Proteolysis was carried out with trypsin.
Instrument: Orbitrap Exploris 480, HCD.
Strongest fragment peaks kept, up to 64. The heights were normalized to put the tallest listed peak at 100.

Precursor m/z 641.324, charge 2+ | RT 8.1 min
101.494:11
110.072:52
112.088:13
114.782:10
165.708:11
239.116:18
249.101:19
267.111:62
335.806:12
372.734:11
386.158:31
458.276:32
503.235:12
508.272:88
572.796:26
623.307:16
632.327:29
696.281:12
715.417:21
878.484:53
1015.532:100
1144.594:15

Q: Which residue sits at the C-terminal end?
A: R = arginine.

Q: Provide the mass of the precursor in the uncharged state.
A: Subtract 1.00728 from the m/z and multiply the result by 2: 1280.633 Da.

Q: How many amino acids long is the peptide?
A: 10 residues in total.

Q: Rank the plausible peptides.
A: {"HEHYEKPSVR": "99%"}

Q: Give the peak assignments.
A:
* 110.072 = H immonium
* 112.088 = R-NH3 immonium
* 239.116 = a2
* 249.101 = b2-H2O
* 267.111 = b2
* 386.158 = b3-H2O
* 458.276 = y4
* 508.272 = y8++
* 572.796 = y9++
* 632.327 = p-H2O++
* 696.281 = b5
* 715.417 = y6
* 878.484 = y7
* 1015.532 = y8
* 1144.594 = y9